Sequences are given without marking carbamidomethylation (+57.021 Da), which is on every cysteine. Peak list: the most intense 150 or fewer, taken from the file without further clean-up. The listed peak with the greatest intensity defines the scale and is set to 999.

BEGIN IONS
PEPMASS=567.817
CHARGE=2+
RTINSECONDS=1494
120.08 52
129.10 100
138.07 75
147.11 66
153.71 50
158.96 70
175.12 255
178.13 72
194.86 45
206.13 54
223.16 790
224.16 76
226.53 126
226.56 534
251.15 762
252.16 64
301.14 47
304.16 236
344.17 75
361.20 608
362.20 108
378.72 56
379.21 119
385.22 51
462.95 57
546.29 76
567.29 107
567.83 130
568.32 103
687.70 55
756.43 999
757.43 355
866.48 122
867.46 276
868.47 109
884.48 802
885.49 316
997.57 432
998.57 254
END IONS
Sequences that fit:
#1 HLQPIIEER [0.99]
PTMs: none
Elemental formula: C50H83N15O15
Calculated mass: 1133.6193 Da
Intensity explained: 76%
Residues whose order the peaks leave open: P4-I5, I6-E7
What each peak is: y1 (175.12), a2 (223.16), a2 13C (224.16), b2 (251.15), b2 13C (252.16), y2 (304.16), b3-18 (361.20), y6(2+) (378.72), b3 (379.21), y4 (546.29), y6 (756.43), y6 13C (757.43), y7-17 (867.46), y7-17 13C (868.47), y7 (884.48), y7 13C (885.49), y8 (997.57), y8 13C (998.57)

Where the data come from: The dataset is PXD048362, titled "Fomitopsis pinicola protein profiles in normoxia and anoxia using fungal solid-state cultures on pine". The biological source of the sample is Fomitopsis pinicola. Proteins run briefly into SDS-PAGE, excised as a single band, trypsin digested; peptides analysed by LC-MS/MS on an Orbitrap (Q-Exactive HF / Exploris 480). Digestion of the proteins employed trypsin. MS used: Orbitrap Exploris 480.